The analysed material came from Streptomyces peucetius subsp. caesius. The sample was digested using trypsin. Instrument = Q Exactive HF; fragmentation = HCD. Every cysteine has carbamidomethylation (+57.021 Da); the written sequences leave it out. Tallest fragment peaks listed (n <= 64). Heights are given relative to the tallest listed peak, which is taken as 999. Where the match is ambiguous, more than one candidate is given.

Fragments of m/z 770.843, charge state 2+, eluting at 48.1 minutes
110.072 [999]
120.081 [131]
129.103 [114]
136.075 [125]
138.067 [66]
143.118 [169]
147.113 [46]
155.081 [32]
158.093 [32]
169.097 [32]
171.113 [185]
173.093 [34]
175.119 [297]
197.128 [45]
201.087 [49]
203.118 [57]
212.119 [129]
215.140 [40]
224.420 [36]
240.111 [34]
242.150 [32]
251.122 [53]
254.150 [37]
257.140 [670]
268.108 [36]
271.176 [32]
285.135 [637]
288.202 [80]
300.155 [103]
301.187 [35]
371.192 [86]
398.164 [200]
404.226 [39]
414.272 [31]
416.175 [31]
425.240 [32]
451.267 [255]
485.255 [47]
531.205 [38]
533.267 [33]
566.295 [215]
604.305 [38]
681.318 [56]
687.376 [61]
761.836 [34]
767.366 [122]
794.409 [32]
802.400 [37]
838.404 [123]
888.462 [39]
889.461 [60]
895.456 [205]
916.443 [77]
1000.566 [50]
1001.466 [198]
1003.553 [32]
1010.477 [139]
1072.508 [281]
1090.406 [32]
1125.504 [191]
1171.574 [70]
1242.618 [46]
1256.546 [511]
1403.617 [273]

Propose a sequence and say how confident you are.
{"HFMDDTIDDYIR": "secure"}

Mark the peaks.
110.07 = Imm-H; 120.08 = Imm-F; 136.08 = Imm-Y; 158.09 = y1-NH3; 175.12 = y1; 197.13 = internal TI-H2O; 215.14 = internal TI; 257.14 = a2; 271.18 = y2-NH3; 285.14 = b2; 288.20 = y2; 398.16 = b3-H2O; 416.18 = b3; 451.27 = y3; 531.21 = b4; 566.30 = y4; 681.32 = y5; 761.84 = parent-H2O(2+); 794.41 = y6; 895.46 = y7; 1010.48 = y8; 1090.41 = b9; 1125.50 = y9; 1256.55 = y10; 1403.62 = y11

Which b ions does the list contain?
b2, b3, b4 and b9.

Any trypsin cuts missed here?
The peptide contains none.

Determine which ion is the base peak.
The peak at m/z 110.072 belongs to Imm-H, i.e. the immonium ion of histidine.

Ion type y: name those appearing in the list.
y1, y2, y3, y4, y5, y6, y7, y8, y9, y10 and y11.